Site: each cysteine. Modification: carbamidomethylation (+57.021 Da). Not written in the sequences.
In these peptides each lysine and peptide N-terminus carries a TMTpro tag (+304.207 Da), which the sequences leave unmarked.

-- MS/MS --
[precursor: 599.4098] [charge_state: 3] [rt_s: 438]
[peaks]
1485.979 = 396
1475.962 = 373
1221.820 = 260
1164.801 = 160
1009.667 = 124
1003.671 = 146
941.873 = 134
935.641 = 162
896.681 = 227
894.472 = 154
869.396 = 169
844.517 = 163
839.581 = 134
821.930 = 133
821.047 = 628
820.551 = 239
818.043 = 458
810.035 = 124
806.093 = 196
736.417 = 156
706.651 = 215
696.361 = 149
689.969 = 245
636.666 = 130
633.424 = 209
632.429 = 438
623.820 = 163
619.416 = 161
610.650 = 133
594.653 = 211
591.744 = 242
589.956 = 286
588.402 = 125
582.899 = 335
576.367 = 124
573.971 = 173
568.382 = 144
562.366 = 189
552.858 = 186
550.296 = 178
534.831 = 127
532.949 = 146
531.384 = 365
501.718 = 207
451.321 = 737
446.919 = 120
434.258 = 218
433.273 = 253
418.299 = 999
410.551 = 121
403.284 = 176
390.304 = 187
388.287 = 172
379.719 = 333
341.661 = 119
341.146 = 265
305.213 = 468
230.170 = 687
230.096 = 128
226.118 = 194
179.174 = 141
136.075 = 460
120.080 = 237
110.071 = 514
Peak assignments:
451.321,y1
1164.801,y5
582.899,y5^2+
633.424,y6^2+
689.969,y7^2+
418.299,b1
531.384,b2
632.429,b3
390.304,a1
305.213,intact tag
Interpretation: ILTPALKK
ID confidence: probable
Formula: C66[13C]21H153N13[15N]6O19
Calculated monoisotopic mass: 1795.2117 Da
Precursor error: -2.3 ppm
Share of listed intensity explained: 26%
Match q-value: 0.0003
Taxon: Homo sapiens
Precursor neutral mass: 1795.208 Da
Order not shown by the fragments: P4-K7

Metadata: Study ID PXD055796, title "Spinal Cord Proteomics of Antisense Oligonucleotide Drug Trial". Organism(s): Homo sapiens. The sample: run type: fraction series; material: spinal cord tissue; extract: high-pH reversed-phase peptide fraction; fraction: 62. The protease used was trypsin. Spectra were acquired by HCD fragmentation; the instrument was Orbitrap Astral.